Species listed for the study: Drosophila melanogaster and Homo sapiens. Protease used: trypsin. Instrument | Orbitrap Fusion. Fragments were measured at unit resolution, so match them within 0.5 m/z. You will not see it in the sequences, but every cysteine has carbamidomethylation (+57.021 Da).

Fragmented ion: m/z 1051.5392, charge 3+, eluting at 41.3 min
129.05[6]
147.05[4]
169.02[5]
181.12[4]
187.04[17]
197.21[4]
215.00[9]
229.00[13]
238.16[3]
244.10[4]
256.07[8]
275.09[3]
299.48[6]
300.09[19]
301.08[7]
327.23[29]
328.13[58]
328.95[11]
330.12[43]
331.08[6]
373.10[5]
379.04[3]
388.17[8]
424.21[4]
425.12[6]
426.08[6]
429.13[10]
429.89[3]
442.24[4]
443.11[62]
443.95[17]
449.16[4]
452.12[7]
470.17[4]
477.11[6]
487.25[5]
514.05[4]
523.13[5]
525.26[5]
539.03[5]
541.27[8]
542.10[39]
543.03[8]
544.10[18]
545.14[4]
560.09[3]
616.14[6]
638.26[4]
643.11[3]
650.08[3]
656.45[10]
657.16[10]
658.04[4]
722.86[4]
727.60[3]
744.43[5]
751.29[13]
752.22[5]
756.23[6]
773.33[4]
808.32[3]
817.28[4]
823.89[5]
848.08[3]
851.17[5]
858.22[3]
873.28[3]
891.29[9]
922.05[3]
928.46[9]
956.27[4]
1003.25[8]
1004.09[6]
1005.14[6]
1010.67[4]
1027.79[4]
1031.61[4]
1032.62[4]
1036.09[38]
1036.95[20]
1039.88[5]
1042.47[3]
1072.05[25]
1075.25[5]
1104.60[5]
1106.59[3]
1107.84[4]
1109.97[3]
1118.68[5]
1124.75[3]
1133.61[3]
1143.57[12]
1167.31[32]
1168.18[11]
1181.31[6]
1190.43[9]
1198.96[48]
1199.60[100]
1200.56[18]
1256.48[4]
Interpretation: [Acetyl]-ADVDVDVPSAAPVLDGAM[Oxidation]DINTALQEVLKK - 0.99
Observed mass: 3151.596 Da | Residues the ladder does not order: A1-D2, P8-A10, P12-D15, G16-M18, D19-I20, N21-T22, Q25-E26
Fragment assignments:
1199.60  y23++
443.11  b4
328.13  b3
542.10  b5
1036.09  y19++
1072.05  y20++
300.09  a3
443.95  b4 isotope
229.00  b2
1143.57  y10
429.13  y7++
657.16  b6
928.46  y8
891.29  b18++
543.03  b5 isotope
388.17  y3
425.12  b4-H2O
756.23  b7
744.43  y6
487.25  y4
823.89  y15++
658.04  b6 isotope
147.05  y1
275.09  y2